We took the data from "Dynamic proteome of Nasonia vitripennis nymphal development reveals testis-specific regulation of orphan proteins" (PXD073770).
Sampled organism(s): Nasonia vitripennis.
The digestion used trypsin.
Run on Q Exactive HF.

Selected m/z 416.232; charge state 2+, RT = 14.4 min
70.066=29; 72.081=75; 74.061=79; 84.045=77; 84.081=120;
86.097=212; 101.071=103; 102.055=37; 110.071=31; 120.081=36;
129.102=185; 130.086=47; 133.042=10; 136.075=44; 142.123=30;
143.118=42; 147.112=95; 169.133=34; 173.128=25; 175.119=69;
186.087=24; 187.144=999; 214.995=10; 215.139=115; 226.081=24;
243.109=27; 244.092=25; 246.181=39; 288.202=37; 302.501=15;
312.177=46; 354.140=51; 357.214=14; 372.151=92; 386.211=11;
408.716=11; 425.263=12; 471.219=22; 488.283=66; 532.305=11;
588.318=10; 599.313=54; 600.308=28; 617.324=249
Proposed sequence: TIENQVK
Confidence: 98%
Molecular formula: C35H62N10O13
Calculated monoisotopic mass: 830.4498 Da
Backbone bonds with an ion: 4 of 6
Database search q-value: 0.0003
Neutral mass: 830.449 Da
Labelled peaks:
  72.081 V immonium
  74.061 a1
  84.045 E-H2O immonium
  84.081 K-NH3 immonium
  86.097 L/I immonium
  101.071 Q immonium
  102.055 E immonium
  129.102 y1-H2O
  130.086 y1-NH3
  147.112 y1
  187.144 a2
  215.139 b2
  226.081 EN-H2O internal
  243.109 NQ internal
  244.092 EN internal
  246.181 y2
  354.140 ENQ-H2O internal
  357.214 y3-NH3
  372.151 ENQ internal
  471.219 ENQV internal
  488.283 y4
  599.313 y5-H2O
  617.324 y5